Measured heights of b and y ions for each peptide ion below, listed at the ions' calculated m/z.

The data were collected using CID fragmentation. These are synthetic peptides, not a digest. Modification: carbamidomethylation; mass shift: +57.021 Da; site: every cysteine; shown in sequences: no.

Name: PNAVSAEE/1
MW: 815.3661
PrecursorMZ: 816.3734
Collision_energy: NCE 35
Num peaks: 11
277.10 3 y2
283.14 31 b3
348.14 1 y3
382.21 58 b4
435.17 4 y4
469.24 18 b5
534.24 12 y5
540.28 32 b6
605.28 10 y6
669.32 100 b7
719.32 1 y7

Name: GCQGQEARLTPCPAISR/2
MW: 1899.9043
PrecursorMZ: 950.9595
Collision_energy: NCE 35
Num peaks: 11
621.34 4 y11++
679.80 1 b12++
763.85 2 b14++
800.41 6 y7
842.43 2 y15++
887.38 100 b8
901.46 4 y8
1000.46 1 b9
1014.54 4 y9
1101.51 5 b10
1726.80 1 b16

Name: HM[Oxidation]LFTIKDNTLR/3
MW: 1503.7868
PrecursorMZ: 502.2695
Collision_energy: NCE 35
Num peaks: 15
175.12 2 y1
285.10 2 b2
288.20 1 y2
373.71 5 y6++
389.25 1 y3
430.25 1 y7++
480.78 100 y8++
545.25 2 b4
554.31 2 y9++
610.85 10 y10++
618.32 18 y5
646.30 3 b5
684.37 14 y11++
746.42 7 y6
759.39 5 b6

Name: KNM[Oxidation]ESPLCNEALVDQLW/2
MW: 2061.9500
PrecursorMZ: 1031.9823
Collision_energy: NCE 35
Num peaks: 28
318.18 8 y2
446.24 4 y3
519.22 8 b4
561.27 21 y4
606.26 29 b5
660.34 12 y5
702.32 6 b12++
703.31 2 b6
751.85 8 b13++
773.42 17 y6
809.37 8 b14++
816.39 35 b7
844.46 10 y7
873.40 54 b15++
929.94 98 b16++
973.50 4 y8
976.42 21 b8
1087.54 10 y9
1090.47 12 b9
1219.51 27 b10
1247.57 15 y10
1290.55 38 b11
1403.63 54 b12
1457.71 38 y12
1502.70 100 b13
1544.74 10 y13
1617.72 21 b14
1745.78 8 b15

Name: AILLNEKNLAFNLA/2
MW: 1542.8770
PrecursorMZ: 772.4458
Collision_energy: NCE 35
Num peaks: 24
298.21 2 b3
317.18 3 y3
411.30 2 b4
445.76 3 y8++
464.25 4 y4
525.34 1 b5
535.29 3 y5
540.82 2 b10++
614.36 7 b11++
648.37 2 y6
654.38 7 b6
671.38 38 b12++
680.39 4 y12++
727.92 100 b13++
736.93 3 y13++
762.41 2 y7
890.51 2 y8
896.52 3 b8
1009.60 12 b9
1019.55 1 y9
1080.64 15 b10
1133.59 3 y10
1227.71 13 b11
1341.75 2 b12

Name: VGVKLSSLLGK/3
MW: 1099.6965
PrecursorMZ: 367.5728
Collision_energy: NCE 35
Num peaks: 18
157.10 2 b2
204.13 3 y2
215.65 2 y4++
292.69 1 b6++
317.22 12 y3
336.21 1 b7++
392.75 1 b8++
423.28 4 y8++
430.30 3 y4
449.29 1 b9++
472.81 22 y9++
501.32 100 y10++
517.33 3 y5
584.38 1 b6
604.37 1 y6
671.41 4 b7
717.45 2 y7
784.49 2 b8

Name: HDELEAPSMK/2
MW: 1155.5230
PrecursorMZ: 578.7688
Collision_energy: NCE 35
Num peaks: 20
253.09 53 b2
278.15 10 y2
365.19 10 y3
382.14 16 b3
440.20 2 b8++
452.73 2 y8++
462.24 55 y4
495.22 22 b4
505.72 4 b9++
510.24 2 y9++
533.28 73 y5
624.26 49 b5
662.32 33 y6
695.30 57 b6
775.40 43 y7
792.35 4 b7
879.38 14 b8
904.44 100 y8
1010.42 22 b9
1019.47 84 y9